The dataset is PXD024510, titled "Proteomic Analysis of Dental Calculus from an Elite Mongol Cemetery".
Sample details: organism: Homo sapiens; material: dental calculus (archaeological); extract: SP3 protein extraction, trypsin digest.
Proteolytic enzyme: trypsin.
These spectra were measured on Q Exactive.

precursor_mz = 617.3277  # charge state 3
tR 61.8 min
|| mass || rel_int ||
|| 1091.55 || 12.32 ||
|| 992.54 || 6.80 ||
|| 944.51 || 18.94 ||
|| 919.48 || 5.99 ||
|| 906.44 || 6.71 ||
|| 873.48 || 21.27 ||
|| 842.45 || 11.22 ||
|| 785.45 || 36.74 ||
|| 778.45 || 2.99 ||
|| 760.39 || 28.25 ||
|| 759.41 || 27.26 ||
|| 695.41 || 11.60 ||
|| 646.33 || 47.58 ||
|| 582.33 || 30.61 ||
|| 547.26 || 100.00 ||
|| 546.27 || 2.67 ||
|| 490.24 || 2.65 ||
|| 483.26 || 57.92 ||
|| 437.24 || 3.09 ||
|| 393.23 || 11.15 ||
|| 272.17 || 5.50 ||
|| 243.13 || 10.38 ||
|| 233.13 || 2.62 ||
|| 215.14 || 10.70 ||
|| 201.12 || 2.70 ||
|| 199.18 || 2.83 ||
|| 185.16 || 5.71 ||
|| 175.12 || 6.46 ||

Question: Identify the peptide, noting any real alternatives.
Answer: KVFDGVNLAM[Oxidation]LVGAM[Oxidation]PR
Match confidence: confident, 99%

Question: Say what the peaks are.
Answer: 547.26 (y(5)), 483.26 (y(5)-CH4SO), 646.33 (y(6)), 582.33 (y(6)-CH4SO), 760.39 (b(7)), 759.41 (y(7)), 873.48 (b(8)), 944.51 (b(9)), 1091.55 (b(10)), 695.41 (y(7)-CH4SO), 842.45 (y(8)-CH4SO), 906.44 (y(8)), 175.12 (y(1)), 272.17 (y(2)), 437.24 (b(8)^2+), 546.27 (b(10)^2+), 490.24 (y(4))

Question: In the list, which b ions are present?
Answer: b7, b8, b9 and b10.

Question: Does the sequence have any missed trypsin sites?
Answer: 1: after K1.

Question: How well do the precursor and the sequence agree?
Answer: The theoretical m/z is 617.3269, which gives an error of +1.2 ppm.